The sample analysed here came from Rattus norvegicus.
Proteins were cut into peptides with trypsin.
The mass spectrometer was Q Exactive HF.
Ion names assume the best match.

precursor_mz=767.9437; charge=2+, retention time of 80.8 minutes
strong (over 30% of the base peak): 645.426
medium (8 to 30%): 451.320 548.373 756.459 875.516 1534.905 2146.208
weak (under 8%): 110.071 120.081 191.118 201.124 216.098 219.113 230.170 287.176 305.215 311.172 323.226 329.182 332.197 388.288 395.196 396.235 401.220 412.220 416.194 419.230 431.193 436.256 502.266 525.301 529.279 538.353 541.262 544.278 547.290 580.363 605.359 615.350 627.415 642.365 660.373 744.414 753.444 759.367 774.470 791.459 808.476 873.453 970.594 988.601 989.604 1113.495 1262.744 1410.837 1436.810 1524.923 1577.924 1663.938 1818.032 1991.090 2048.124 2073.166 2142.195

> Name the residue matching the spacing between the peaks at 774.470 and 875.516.
Delta = 101.046; match: threonine (T) (residue mass 101.048).

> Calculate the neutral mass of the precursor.
By the relation M = (m/z − 1.00728) × 2, M is 1533.873 Da.

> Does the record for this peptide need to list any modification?
Yes. Present: a TMTpro tag on K11.

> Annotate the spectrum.
451.320 -> y1 +K[+304.2071], 548.373 -> y2 +P, 645.426 -> y3 +P, 774.470 -> y4 +E, 875.516 -> y5 +T, 988.601 -> y6 +L, 219.113 -> b2 +FA, 332.197 -> b3 +L, 419.230 -> b4 +S, 547.290 -> b5 +Q, 660.373 -> b6 +L, 627.415 -> y3-H2O, 756.459 -> y4-H2O, 970.594 -> y6-H2O, 401.220 -> b4-H2O, 529.279 -> b5-H2O, 642.365 -> b6-H2O, 191.118 -> a2, 201.124 -> internal LS, 216.098 -> internal SQ, 311.172 -> internal LSQ-H2O, 329.182 -> internal LSQ, 120.081 -> immonium F, 305.215 -> intact tag

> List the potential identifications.
1. FALSQLTEPPK[+304.2071]	99%

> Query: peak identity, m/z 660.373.
At m/z 660.373 the ion is b6, which denotes the first 6 residues (FALSQL), charge 1+.